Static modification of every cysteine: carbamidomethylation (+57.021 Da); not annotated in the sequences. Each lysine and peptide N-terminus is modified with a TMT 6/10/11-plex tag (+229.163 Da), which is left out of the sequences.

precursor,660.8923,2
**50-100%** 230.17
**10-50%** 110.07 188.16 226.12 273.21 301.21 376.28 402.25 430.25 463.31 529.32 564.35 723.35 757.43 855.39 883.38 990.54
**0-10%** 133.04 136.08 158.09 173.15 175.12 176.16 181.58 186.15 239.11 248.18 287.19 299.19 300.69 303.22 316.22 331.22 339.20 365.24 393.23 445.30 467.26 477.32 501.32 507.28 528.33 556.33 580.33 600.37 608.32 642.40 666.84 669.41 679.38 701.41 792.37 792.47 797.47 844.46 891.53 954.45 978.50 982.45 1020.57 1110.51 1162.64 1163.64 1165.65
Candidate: AEVLDSTK - high, 99%
Mods: only the fixed ones
Formula: C52[13C]8H103N11[15N]2O19
Theoretical neutral mass: 1319.7702 Da
Error: -0.1 ppm
Protein: Cytochrome b-c1 complex subunit Rieske, mitochondrial (Uqcrfs1, Q9CR68)
Measured neutral mass: 1319.770 Da
Marked peaks:
230.17,intact tag
273.21,a1
301.21,b1
376.28,y1
402.25,a2
430.25,b2
477.32,y2
501.32,a3
529.32,b3
564.35,y3
642.40,b4
679.38,y4
757.43,b5
792.47,y5
844.46,b6
891.53,y6
1020.57,y7
Likely interfering peptide: YNTDCVQGLTHSK/3 at m/z 661.01, with y2 463.31, b2 507.28, y3 600.37, b3 608.32, y4 701.41, b4 723.35, b5 883.38, b6 982.45, b7 1110.51

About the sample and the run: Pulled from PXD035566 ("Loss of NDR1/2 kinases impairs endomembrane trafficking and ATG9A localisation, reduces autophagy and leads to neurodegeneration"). Derived from Mus musculus. The sample: strain: C57BL/6J background; material: hippocampus; time: postnatal day 20; extract: total proteome (phospho-enrichment flow-through), high-pH reversed-phase fraction; tmt mix: 5 control and 5 Ndr1/2 double knockout hippocampi; fraction: high-pH fraction 4. Proteins were subjected to digestion with trypsin. Tandem mass spectra were obtained on Orbitrap Eclipse by means of HCD fragmentation.